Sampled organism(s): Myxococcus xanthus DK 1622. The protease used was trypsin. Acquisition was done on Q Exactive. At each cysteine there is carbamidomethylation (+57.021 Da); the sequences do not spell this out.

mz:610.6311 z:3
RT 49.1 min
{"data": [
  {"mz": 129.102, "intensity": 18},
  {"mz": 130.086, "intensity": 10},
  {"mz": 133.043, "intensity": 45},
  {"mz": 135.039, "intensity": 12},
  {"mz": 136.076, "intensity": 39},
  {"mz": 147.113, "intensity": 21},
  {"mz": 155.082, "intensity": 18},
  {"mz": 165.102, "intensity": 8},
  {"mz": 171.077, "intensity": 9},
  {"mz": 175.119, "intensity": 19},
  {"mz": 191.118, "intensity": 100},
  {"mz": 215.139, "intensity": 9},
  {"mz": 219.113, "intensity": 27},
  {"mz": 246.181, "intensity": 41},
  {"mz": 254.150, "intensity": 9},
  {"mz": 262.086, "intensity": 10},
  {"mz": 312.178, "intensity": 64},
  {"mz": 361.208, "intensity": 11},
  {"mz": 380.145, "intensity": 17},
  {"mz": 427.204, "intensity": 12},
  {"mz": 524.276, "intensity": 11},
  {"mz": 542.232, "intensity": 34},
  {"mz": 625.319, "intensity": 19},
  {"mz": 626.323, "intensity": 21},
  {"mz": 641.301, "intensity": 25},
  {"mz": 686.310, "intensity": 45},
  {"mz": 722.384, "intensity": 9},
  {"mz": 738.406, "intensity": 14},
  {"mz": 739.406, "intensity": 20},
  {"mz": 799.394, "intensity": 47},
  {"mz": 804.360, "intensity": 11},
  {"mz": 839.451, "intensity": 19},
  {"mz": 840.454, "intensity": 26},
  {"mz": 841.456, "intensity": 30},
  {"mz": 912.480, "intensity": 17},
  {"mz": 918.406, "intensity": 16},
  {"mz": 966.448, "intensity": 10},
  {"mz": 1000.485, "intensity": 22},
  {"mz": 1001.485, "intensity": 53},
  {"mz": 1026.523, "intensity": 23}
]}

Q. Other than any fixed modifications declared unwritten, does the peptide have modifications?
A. Affirmative: deamidation on N12.

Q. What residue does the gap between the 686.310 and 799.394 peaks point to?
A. Gap 113.084: leucine or isoleucine (L/I), residue mass 113.084.

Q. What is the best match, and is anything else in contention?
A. LREDGDLLNYVN(+0.98)DHR [99%]

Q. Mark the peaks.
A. 136.076: imm(Y) | 175.119: y(1) | 191.118: b(3)-H2O 2+ | 312.178: y(2) | 427.204: y(3) | 542.232: y(4) | 641.301: y(5) | 686.310: b(6) | 799.394: b(7) | 804.360: y(6) | 912.480: b(8) | 918.406: y(7) | 1026.523: b(9)

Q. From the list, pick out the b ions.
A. b6, b7, b8 and b9.

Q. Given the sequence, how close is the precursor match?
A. From the calculated m/z, 610.6307, an error of +0.6 ppm follows.

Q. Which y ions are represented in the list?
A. y1, y2, y3, y4, y5, y6 and y7.

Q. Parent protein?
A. adenosine deaminase (add, Q1DC52), residues 228 to 242.